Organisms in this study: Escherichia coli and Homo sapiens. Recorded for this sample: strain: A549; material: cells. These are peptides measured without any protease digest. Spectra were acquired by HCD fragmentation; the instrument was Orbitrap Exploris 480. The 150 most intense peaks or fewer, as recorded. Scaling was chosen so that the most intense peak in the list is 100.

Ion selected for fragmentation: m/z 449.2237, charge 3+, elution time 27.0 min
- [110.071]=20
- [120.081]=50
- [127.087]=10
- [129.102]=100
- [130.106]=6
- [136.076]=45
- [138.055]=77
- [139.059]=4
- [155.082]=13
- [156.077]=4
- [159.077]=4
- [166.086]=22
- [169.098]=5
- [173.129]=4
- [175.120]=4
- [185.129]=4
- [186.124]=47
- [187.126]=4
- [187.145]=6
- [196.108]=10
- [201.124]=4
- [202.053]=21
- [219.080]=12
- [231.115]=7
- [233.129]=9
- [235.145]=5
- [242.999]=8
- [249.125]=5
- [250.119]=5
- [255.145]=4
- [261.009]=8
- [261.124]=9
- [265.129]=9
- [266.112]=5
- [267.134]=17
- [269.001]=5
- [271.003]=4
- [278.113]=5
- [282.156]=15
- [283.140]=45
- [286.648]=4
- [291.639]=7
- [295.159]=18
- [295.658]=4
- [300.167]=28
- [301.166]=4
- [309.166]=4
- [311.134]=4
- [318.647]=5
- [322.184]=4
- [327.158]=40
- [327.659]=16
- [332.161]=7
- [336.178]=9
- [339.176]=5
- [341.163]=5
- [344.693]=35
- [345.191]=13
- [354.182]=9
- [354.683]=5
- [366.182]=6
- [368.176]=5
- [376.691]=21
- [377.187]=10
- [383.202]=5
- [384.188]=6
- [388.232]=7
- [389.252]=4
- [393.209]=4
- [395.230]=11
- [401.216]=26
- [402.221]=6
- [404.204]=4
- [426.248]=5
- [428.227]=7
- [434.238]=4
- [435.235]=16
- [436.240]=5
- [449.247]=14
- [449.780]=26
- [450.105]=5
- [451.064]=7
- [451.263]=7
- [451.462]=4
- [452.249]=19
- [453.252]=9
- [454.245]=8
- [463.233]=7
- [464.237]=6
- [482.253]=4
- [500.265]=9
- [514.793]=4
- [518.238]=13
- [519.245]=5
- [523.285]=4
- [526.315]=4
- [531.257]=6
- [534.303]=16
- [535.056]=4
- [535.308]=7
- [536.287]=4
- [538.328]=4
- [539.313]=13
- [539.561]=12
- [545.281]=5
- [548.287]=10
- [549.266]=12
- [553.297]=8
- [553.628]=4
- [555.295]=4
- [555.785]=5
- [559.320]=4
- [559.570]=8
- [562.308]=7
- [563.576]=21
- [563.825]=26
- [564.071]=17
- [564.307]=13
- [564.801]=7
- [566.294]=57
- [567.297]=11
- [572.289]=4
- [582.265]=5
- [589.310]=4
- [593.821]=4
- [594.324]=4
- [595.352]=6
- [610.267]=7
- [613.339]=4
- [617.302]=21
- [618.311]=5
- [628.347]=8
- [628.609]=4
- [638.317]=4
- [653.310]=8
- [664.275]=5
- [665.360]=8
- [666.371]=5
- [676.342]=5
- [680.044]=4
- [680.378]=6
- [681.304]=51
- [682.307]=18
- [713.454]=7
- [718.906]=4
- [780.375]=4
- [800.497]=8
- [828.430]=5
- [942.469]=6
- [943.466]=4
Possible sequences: {"AM[Oxidation]GKNYVNGKTF": "confident, 99%"}
Mods: oxidation on M2 | Molecular formula: C59H92N16O18S | Calculated monoisotopic mass: 1344.6496 Da | Precursor error: -0.3 ppm | Taxon: Homo sapiens | Order not fixed by the main ion series: A1-M2, G3-K4
Annotation: 120.081 is Imm-F | 136.076 is Imm-Y | 155.082 is b2-64 | 166.086 is y1 | 219.080 is b2 | 249.125 is y2-18 | 267.134 is y2 | 300.167 is internal GKN | 395.230 is y3 | 401.216 is internal NGKT | 402.221 is internal NGKT M+1 | 434.238 is y4-18 | 452.249 is y4 | 453.252 is y4 M+1 | 454.245 is b5-64 | 463.233 is internal GKNY | 518.238 is b5 | 519.245 is b5 M+1 | 548.287 is y5-18 | 549.266 is y5-17 | 555.295 is y10-18(2+) | 555.785 is y10-17(2+) | 566.294 is y5 | 567.297 is y5 M+1 | 617.302 is b6-64 | 653.310 is a6 | 664.275 is b6-17 | 665.360 is y6 | 681.304 is b6 | 682.307 is b6 M+1 | 780.375 is b7 | 828.430 is y7 | 942.469 is y8 | 943.466 is y8 M+1